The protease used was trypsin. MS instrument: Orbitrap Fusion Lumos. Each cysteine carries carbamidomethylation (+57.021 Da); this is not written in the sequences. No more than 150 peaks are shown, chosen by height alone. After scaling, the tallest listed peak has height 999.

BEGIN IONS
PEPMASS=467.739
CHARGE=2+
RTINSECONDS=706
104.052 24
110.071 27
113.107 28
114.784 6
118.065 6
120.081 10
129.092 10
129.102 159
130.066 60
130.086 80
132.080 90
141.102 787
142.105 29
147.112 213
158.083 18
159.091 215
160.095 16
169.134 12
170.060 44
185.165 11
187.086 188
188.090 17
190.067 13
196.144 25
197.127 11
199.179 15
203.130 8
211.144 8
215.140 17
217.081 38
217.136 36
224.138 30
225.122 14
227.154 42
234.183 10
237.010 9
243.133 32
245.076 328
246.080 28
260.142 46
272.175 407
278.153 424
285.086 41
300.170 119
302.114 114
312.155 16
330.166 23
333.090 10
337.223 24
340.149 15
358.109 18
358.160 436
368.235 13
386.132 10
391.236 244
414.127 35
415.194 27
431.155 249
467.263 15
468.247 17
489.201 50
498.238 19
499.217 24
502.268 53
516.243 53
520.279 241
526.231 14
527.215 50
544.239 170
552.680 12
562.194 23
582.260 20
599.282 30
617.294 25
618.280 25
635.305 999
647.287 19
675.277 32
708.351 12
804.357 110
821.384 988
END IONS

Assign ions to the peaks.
{"147.112": "y1 +K", "278.153": "y2 +M", "391.236": "y3 +L", "520.279": "y4 +E", "635.305": "y5 +D", "821.384": "y6 +W", "300.170": "b2 +LW", "415.194": "b3 +D", "544.239": "b4 +E", "129.102": "y1-H2O", "130.086": "y1-NH3", "260.142": "y2-H2O", "502.268": "y4-H2O", "617.294": "y5-H2O", "618.280": "y5-NH3", "804.357": "y6-NH3", "526.231": "b4-H2O", "272.175": "a2", "516.243": "a4", "215.140": "internal EL-CO", "217.081": "internal DE-CO", "225.122": "internal EL-H2O", "243.133": "internal EL", "245.076": "internal DE", "302.114": "internal WD", "340.149": "internal DEL-H2O", "358.160": "internal DEL", "431.155": "internal WDE", "489.201": "internal DELM", "104.052": "immonium M", "159.091": "immonium W", "160.095": "immonium W M+1", "246.080": "internal DE M+1"}

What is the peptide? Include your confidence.
1. LWDELMK (0.99)

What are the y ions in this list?
y1, y2, y3, y4, y5 and y6.

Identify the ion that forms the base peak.
The ion y5 accounts for m/z 635.305: the last 5 residues (DELMK), charge 1+.